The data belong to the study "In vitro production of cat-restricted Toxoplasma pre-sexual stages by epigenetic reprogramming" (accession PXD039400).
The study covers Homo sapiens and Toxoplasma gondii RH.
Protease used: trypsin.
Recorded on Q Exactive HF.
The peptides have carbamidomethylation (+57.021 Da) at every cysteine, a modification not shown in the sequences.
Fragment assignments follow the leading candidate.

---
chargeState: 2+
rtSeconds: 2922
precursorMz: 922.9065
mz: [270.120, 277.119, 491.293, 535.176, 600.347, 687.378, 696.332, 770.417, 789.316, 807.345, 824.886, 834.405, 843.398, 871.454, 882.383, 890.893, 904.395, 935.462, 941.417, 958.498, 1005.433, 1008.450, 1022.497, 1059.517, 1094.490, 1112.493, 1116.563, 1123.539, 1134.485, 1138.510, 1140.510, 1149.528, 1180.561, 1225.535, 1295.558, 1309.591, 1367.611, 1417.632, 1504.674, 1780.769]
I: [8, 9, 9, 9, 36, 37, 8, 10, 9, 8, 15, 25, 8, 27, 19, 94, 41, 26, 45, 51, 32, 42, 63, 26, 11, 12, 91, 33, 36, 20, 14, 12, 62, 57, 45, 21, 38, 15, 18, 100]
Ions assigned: y6+ = 600.347, y7+ = 687.378, y8+ = 834.405, y9+ = 935.462, y10+ = 1022.497, y11+ = 1123.539, y12+ = 1180.561, y13+ = 1309.591, b2+ = 277.119, y8-CH4SO+ = 770.417, y10-CH4SO+ = 958.498, y12-CH4SO+ = 1116.563
Proposed sequence: FESGDEGTSTM[+15.9949]SPSVAAR (very strong, 99%)
Modifications: oxidation on M11
Mass error: +4.9 ppm
Matched intensity: 38%
Backbone bonds with an ion: 9 of 17
Source protein: Toxofilin (toxofilin, Q9NG25)
Protein positions: 51-68
Taxon: Toxoplasma gondii
Observed mass: 1843.798 Da
Residues the ladder does not order: F1-E2, S3-D5, P13-R18